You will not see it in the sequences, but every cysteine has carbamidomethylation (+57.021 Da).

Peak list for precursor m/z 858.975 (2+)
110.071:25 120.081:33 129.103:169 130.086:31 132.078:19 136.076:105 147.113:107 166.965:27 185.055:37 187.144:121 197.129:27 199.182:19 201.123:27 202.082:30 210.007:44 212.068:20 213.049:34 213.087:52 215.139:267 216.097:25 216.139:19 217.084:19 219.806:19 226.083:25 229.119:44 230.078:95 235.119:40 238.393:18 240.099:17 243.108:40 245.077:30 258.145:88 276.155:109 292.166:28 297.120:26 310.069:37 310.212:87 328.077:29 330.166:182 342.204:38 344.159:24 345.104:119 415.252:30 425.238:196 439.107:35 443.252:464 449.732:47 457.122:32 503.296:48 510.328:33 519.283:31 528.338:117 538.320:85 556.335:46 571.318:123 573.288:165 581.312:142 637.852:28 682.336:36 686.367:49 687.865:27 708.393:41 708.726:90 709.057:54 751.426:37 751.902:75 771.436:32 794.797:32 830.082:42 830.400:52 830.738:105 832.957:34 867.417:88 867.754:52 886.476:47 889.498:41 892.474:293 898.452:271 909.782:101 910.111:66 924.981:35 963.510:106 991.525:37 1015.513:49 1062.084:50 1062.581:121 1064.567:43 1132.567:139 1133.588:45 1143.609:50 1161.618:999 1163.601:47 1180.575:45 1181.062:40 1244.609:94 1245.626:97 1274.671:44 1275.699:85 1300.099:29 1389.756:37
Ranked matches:
#1 LTLDLPTAPLYKDEK | confident, 99%
PTMs: none
Formula: C79H129N17O25
Calculated monoisotopic mass: 1715.9346 Da
Explained intensity: 54%
Organism: Homo sapiens
Peak identities: 1161.62 = y10; 443.25 = b4; 892.47 = y7; 215.14 = b2; 425.24 = b4-H2O; 330.17 = int TLD; 129.10 = y1-H2O; 581.31 = y10^2; 187.14 = a2; 528.34 = a5; 276.16 = y2; 147.11 = y1; 963.51 = y8; 136.08 = immonium Y; 258.15 = y2-H2O; 310.21 = b3-H2O; 538.32 = b5-H2O; 751.90 = y13^2; 1143.61 = y10-H2O; 686.37 = y12-H2O^2; 556.34 = b5; 229.12 = int LD; 1064.57 = y9; 342.20 = int LDL; 682.34 = y5; 519.28 = y4; 130.09 = y1-NH3; 245.08 = int DE; 415.25 = a4; 637.85 = y11^2; 292.17 = int YK; 197.13 = b2-H2O; 201.12 = int LD-CO; 217.08 = int DE-CO

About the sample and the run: The sample comes from Homo sapiens. The method of fragmentation was HCD.